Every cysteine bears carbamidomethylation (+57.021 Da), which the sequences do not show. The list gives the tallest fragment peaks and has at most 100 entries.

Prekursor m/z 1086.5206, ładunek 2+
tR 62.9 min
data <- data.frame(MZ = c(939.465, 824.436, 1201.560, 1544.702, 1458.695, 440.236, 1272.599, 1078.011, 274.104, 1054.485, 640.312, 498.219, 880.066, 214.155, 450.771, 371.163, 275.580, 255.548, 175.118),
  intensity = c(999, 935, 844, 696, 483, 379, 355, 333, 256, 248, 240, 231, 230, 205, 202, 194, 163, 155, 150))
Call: QLSADLSGQAFDDALAEHQR, very likely, 90%
Modifications: none
Calculated mass: 2171.0243 Da
Precursor error: +1.1 ppm
Protein: Myomesin-3 (Myom3, A2ABU4)
Location: 1305-1324
Organism: Mus musculus
Measured neutral mass: 2171.027 Da
Stretches of unproven order: Q1-L6, S7-Q9, A14-L15, A16-E17, H18-Q19
Annotated peaks:
m/z 175.12: y1
m/z 214.16: a2
m/z 274.10: internal-SAD
m/z 440.24: y3
m/z 498.22: b5-17
m/z 640.31: y5
m/z 824.44: y7
m/z 939.47: y8
m/z 1054.49: y9
m/z 1078.01: p-17^2
m/z 1201.56: y10
m/z 1272.60: y11
m/z 1544.70: y14

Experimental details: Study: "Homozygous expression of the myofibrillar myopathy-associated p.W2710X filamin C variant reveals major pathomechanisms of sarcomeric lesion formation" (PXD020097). The origin of the sample is Mus musculus. Laser microdissection of type I and II soleus fiber sarcoplasm; formic acid lysis, reduction/alkylation, tryptic digestion; ~200 ng peptides on UltiMate 3000 nano LC coupled to Q Exactive, label-free DDA; Mascot search, spectral counting. Conditions of this sample: material: soleus muscle fiber sarcoplasm, laser-microdissected; extract: tryptic digest. The digesting enzyme was trypsin. The instrument used was Q Exactive.